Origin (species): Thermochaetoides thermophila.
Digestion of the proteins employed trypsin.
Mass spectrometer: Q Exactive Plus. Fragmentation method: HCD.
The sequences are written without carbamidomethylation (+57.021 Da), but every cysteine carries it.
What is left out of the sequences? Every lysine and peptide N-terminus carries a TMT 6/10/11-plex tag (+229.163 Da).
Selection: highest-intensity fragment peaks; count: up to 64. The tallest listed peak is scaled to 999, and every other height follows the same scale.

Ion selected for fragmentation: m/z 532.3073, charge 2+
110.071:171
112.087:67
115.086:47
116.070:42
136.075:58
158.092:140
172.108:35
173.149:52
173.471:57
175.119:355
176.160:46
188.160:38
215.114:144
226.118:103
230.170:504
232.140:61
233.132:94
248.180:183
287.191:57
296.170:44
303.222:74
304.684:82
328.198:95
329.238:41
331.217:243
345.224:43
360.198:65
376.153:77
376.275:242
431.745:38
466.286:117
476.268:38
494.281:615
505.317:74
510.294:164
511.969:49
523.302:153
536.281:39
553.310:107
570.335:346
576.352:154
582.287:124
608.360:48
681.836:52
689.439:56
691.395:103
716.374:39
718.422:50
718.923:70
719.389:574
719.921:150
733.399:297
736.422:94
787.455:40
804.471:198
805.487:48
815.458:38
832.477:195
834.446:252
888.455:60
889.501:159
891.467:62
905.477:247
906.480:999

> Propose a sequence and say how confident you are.
TYPQLGR (99%)

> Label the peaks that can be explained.
494.28 [b2+]; 719.39 [b4+]; 230.17 [whole tag]; 175.12 [y1+]; 570.34 [y5+]; 733.40 [y6+]; 331.22 [b1+]; 832.48 [b5+]; 889.50 [b6+]; 523.30 [precursor-H2O++]; 215.11 [y2-NH3+]; 158.09 [y1-NH3+]; 466.29 [a2+]; 553.31 [y5-NH3+]; 691.40 [a4+]; 226.12 [internal-PQ]; 328.20 [y3-NH3+]; 303.22 [a1+]; 112.09 [imm R-NH3]; 232.14 [y2+]; 136.08 [imm Y]; 345.22 [y3+]; 716.37 [y6-NH3+]; 476.27 [b2-H2O+]

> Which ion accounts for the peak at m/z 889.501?
For m/z 889.501, the assignment is b6+: the first 6 residues (TYPQLG), charge 1+.

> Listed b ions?
b1, b2, b4, b5 and b6.

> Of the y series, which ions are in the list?
y1, y2, y3, y5 and y6.